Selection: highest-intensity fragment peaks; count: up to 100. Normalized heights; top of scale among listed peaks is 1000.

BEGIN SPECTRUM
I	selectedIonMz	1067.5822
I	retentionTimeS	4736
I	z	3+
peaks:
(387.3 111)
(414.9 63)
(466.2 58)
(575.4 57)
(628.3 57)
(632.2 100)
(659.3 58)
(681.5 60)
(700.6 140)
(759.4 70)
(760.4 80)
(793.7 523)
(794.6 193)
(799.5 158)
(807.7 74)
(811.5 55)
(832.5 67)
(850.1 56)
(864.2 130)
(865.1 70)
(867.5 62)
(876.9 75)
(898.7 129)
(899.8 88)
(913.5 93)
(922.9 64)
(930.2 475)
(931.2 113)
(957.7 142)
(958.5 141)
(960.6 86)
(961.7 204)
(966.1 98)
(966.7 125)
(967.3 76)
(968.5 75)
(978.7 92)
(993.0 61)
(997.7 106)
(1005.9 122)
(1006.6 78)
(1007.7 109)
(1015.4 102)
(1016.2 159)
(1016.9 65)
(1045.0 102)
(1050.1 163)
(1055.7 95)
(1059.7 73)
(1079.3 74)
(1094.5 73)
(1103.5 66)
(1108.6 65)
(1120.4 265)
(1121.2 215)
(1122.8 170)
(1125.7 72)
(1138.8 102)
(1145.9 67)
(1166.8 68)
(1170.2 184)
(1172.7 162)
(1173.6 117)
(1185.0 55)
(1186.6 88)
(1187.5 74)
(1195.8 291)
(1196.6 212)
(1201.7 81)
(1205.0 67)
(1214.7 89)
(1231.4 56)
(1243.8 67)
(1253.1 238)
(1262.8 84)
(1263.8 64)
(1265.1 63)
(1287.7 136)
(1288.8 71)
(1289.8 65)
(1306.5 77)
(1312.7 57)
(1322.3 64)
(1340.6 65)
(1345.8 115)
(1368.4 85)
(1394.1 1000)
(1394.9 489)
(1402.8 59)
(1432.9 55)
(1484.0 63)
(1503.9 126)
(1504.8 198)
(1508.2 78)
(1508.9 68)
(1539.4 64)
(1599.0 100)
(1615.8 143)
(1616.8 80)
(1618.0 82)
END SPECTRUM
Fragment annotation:
ion	m/z
a4	387.3
y12 2+	632.2
y7	700.6
y15 2+	793.7
y8 or b15-H2O 2+	799.5
b8	811.5
y16 2+	850.1
y9 or y17-NH3 2+	898.7
b17 2+	913.5
y18 2+	957.7
y10	997.7
y19 2+	1015.4
y20-H2O 2+ or b10-H2O	1055.7
y11	1125.7
b11	1172.7
b11 isotope	1173.6
y22 2+	1195.8
b22 2+	1201.7
y12	1262.8
y12 isotope	1263.8
b12	1287.7
b12 isotope	1288.8
y26 2+	1394.1
b15	1615.8
b15 isotope	1616.8
Best candidate: SVDLPGEIFDVDTNIPLIHQVVVAQLAAAR
Estimated confidence: fairly confident, 90%
Modified residues: none; Chemical formula: C144H234N38O44; Calculated monoisotopic mass: 3199.7241 Da; Precursor error: +0.2 ppm; Bond coverage: 12 of 29; Protein match: Large ribosomal subunit protein uL4 (rplD, U1F7X2); Protein positions: 19-48; Organism: Cutibacterium granulosum; Specificity: one end was not made by the enzyme; Order not fixed by the main ion series: S1-L4, P5-I8, F9-V11, T13-N14, P16-L17, A24-R30

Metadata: Organism(s): Cutibacterium granulosum DSM 20700. Digest: trypsin. Instrument: Orbitrap Fusion Lumos, CID. Fragment tolerance: 0.5 m/z.